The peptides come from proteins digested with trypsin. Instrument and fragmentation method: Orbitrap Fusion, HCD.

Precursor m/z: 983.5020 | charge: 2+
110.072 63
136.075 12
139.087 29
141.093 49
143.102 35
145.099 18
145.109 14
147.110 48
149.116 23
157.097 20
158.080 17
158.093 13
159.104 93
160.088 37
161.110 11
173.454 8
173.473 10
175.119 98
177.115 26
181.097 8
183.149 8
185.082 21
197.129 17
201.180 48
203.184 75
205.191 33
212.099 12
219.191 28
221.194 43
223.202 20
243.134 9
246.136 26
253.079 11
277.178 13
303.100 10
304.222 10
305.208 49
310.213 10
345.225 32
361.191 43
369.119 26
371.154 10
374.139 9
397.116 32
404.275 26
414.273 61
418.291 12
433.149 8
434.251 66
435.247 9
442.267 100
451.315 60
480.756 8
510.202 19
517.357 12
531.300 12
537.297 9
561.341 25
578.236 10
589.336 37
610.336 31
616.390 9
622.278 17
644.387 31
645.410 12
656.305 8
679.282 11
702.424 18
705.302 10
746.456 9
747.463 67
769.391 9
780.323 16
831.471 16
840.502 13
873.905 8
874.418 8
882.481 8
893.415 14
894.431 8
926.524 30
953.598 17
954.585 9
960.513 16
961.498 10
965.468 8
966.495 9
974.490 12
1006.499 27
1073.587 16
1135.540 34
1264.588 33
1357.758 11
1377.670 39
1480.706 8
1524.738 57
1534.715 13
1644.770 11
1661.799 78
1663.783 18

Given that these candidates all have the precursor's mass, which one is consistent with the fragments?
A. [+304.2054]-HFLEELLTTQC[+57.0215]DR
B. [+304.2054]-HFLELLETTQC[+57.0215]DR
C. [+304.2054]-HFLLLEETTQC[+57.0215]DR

A = [+304.2054]-HFLEELLTTQC[+57.0215]DR. Match counts for b and y ions: 17 for A, 12 for B and 10 for C.

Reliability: 99%
What each peak is: 442.267 b1, 175.119 y1, 110.072 imm(H), 414.273 a1, 1524.738 y12, 1377.670 y11, 589.336 b2, 1135.540 y9, 1264.588 y10, 1006.499 y8, 561.341 a2, 702.424 b3, 831.471 b4, 780.323 y6, 1073.587 b6, 960.513 b5, 893.415 y7, 158.093 y1-NH3, 974.490 prec-H2O++, 679.282 y5, 578.236 y4, 537.297 b6++, 433.149 y3-NH3